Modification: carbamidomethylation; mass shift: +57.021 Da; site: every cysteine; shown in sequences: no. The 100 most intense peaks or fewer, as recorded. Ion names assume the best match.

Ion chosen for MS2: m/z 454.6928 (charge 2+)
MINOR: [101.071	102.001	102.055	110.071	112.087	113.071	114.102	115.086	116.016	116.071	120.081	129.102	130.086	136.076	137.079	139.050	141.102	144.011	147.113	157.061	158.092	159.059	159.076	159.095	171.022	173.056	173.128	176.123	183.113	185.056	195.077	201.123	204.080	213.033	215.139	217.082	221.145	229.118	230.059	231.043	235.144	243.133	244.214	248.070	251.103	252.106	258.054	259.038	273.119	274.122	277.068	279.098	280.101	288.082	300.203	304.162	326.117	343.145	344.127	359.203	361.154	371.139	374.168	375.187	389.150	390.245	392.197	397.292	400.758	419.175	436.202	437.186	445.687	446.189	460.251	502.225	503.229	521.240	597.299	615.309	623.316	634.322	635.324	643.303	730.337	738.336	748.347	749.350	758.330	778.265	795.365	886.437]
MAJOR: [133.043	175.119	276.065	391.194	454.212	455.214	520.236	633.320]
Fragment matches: {"102.055": "Imm-E", "112.087": "Imm-R-NH3", "133.043": "a1", "158.092": "y1-NH3", "159.095": "y1-NH3 M+1", "175.119": "y1", "176.123": "y1 M+1", "201.123": "internal DL-CO", "215.139": "internal LE-CO", "217.082": "internal ES", "229.118": "internal DL", "243.133": "internal LE", "248.070": "a2", "252.106": "y4-NH3²⁺", "258.054": "b2-H2O", "276.065": "b2", "277.068": "b2 M+1", "304.162": "y2", "361.154": "a3", "371.139": "b3-H2O", "374.168": "y3-NH3", "389.150": "b3", "391.194": "y3", "392.197": "y3 M+1", "445.687": "precursor-H2O²⁺", "446.189": "precursor-H2O²⁺ M+1", "502.225": "y4-H2O", "503.229": "y4-H2O M+1", "520.236": "y4", "521.240": "y4 M+1", "615.309": "y5-H2O", "633.320": "y5", "634.322": "y5 M+1", "635.324": "y5 M+2", "730.337": "y6-H2O", "748.347": "y6", "749.350": "y6 M+1"}
Proposed sequence: CDLESER (0.99)
Modifications: only the fixed ones
Precursor mass error: +0.6 ppm
Backbone bonds with an ion: 6 of 6
Protein: small monomeric GTPase (EHI_137700, A0A8U0WNZ9)
Protein's organism: Entamoeba histolytica
Precursor neutral mass: 907.371 Da
Residues whose order the peaks leave open: none

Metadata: The sample was prepared from Entamoeba histolytica HM-1:IMSS. Experimental condition: strain: HM-1:IMSS; material: trophozoites; genotype: empty vector (pEhEx-HA mock); treatment: DSP crosslinking; medium: BIS medium; extract: anti-HA co-immunoprecipitation eluate. Enzyme used for proteolysis: trypsin. The instrument was Orbitrap Fusion Lumos.